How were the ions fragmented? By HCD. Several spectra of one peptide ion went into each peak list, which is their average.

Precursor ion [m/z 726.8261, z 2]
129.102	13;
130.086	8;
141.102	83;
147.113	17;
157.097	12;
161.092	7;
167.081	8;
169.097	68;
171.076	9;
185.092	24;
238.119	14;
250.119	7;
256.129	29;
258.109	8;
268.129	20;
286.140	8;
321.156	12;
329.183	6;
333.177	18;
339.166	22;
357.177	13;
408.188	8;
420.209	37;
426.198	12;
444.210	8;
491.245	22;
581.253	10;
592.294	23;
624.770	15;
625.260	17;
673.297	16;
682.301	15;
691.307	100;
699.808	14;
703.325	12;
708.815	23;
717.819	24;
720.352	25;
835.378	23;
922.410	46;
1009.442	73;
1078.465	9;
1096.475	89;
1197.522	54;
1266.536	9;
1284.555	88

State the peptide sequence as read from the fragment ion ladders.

The precursor appears at m/z 726.8261 with charge 2+; its neutral mass is 1451.638 Da.

y ions, from the C-terminus, starting at water plus a proton (19.018):
y1 147.113: +128.095 = K
y(n) 333.177: +186.064 = a gap that could be W, or A + D, or E + G
y(n) 420.209: +87.032 = S
y(n) 491.245: +71.036 = A
y(n) 592.294: +101.049 = T
y(n) 720.352: +128.058 = Q
y(n) 835.378: +115.026 = D
y(n) 922.410: +87.032 = S
y(n) 1009.442: +87.032 = S
y(n) 1096.475: +87.033 = S
y(n) 1197.522: +101.047 = T
y(n) 1284.555: +87.033 = S
Between the last y ion and the whole peptide (MH+): 168.09 = a gap that could be A + P

Start at 1.007 (a proton) and follow the b series from the N-terminus:
b2 169.097: +168.090 = a gap that could be A + P
b3 256.129: +87.032 = S
b4 357.177: +101.048 = T
b5 444.210: +87.033 = S

Sequence with mass gaps: [168.090 Da]STSSSDQTAS[186.064 Da]K.

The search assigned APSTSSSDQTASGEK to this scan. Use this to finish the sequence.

168.090 = AP (calculated 168.090)
186.064 = GE (calculated 186.064)
Calculated mass 1451.638 Da; observed 1451.638 Da.

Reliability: 99%
Marked peaks:
- y1-H2O, 129.102
- y1-NH3, 130.086
- a2, 141.102
- y1, 147.113
- int. PS-CO, 157.097
- int. PS-H2O, 167.081
- b2, 169.097
- int. PS, 185.092
- b3-H2O, 238.119
- b3, 256.129
- int. PST-H2O, 268.129
- int. PST, 286.140
- a4, 329.183
- y3, 333.177
- b4-H2O, 339.166
- b4, 357.177
- y4, 420.209
- b5-H2O, 426.198
- b5, 444.210
- y5, 491.245
- y6, 592.294
- y14-H2O²⁺, 682.301
- y14²⁺, 691.307
- y7-NH3, 703.325
- precursor-H2O²⁺, 717.819
- y7, 720.352
- y8, 835.378
- y9, 922.410
- y10, 1009.442
- y11-H2O, 1078.465
- y11, 1096.475
- y12, 1197.522
- y13-H2O, 1266.536
- y13, 1284.555